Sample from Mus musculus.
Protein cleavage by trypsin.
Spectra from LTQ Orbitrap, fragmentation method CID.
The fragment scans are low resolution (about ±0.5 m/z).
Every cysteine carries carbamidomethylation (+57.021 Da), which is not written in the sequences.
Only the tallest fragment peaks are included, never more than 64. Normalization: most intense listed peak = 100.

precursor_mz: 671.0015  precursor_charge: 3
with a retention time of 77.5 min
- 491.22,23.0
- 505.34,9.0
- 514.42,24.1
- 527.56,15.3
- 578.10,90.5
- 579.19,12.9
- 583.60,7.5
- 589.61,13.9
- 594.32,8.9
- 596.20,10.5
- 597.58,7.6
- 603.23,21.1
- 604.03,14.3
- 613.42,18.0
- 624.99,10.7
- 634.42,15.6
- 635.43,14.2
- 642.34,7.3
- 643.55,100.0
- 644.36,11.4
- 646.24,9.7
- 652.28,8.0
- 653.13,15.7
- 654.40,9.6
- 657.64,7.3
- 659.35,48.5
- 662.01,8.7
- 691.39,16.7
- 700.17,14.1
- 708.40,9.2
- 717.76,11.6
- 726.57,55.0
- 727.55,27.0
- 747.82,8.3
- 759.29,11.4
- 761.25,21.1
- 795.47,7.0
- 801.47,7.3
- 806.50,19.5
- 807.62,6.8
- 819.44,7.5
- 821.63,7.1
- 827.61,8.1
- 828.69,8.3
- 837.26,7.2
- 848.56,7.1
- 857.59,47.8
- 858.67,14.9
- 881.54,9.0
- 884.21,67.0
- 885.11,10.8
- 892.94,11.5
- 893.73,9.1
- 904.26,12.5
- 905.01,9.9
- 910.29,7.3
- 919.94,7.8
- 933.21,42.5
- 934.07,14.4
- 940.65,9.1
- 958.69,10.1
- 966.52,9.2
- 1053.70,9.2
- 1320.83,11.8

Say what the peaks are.
491.22: y4
514.42: b9-H2O(2+)
527.56: y9(2+)
578.10: y10(2+) or y5
603.23: b10(2+)
613.42: b5
643.55: y11(2+)
691.39: y6
700.17: y12(2+)
708.40: b6-H2O or b12-H2O(2+)
717.76: b12(2+)
726.57: b6
727.55: b6 13C
761.25: b13(2+)
806.50: y7
807.62: y7 13C
857.59: b7
858.67: b7 13C
892.94: y15(2+)
933.21: b16(2+)
940.65: y16-H2O(2+) or b8-H2O
958.69: b8
966.52: y8
1320.83: b11

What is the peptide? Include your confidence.
LLLCLLMTSCDLSDQTK
Probability: 0.99

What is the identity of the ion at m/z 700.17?
The peak at m/z 700.17 is assigned to y12(2+), which represents the last 12 residues (LMTSCDLSDQTK), charge 2+.

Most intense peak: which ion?
m/z 643.55 is identified as y11(2+), representing the last 11 residues (MTSCDLSDQTK), charge 2+.